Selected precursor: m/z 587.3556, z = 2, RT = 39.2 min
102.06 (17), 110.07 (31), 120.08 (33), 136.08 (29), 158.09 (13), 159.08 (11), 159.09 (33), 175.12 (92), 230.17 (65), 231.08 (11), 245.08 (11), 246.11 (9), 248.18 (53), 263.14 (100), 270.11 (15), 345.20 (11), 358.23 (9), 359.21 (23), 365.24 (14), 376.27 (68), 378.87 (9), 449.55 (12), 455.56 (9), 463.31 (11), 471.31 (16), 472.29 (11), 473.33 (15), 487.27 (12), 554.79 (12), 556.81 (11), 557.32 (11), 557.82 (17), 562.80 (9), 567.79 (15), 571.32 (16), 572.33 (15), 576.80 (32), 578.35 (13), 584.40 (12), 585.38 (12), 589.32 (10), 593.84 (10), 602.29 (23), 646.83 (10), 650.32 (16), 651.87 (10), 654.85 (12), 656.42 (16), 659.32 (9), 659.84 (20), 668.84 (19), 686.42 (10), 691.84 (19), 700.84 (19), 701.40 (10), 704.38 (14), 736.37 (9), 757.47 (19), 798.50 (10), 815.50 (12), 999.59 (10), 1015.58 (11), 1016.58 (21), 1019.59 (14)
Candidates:
* (tmt)-ELLATLER - 98%
Precursor error: -0.1 ppm; Bonds covered: 6 of 7; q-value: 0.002; Organism: Oceanidesulfovibrio marinus; Observed mass: 1172.697 Da
Matched peaks:
102.06 17 immonium E
110.07 31 none
120.08 33 none
136.08 29 none
158.09 13 y1-NH3
159.08 11 none
159.09 33 none
175.12 92 y1
230.17 65 whole tag
231.08 11 none
245.08 11 none
246.11 9 none
248.18 53 none
263.14 100 none
270.11 15 none
345.20 11 none
358.23 9 none
359.21 23 b1
365.24 14 none
376.27 68 none
378.87 9 none
449.55 12 none
455.56 9 none
463.31 11 none
471.31 16 none
472.29 11 b2
473.33 15 none
487.27 12 none
554.79 12 none
556.81 11 none
557.32 11 none
557.82 17 none
562.80 9 none
567.79 15 none
571.32 16 y5-H2O
572.33 15 none
576.80 32 none
578.35 13 precursor-H2O(2+)
584.40 12 none
585.38 12 b3
589.32 10 y5
593.84 10 none
602.29 23 none
646.83 10 none
650.32 16 none
651.87 10 none
654.85 12 none
656.42 16 b4
659.32 9 none
659.84 20 none
668.84 19 none
686.42 10 none
691.84 19 none
700.84 19 none
701.40 10 none
704.38 14 none
736.37 9 none
757.47 19 b5
798.50 10 none
815.50 12 y7
999.59 10 b7
1015.58 11 none
1016.58 21 none
1019.59 14 none

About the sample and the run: Sample: Oceanidesulfovibrio marinus. Experimental condition: run type: fraction series; strain: CS1; material: cells. The proteins were cleaved with trypsin. Fragment spectra were generated by HCD and measured on Q Exactive Plus.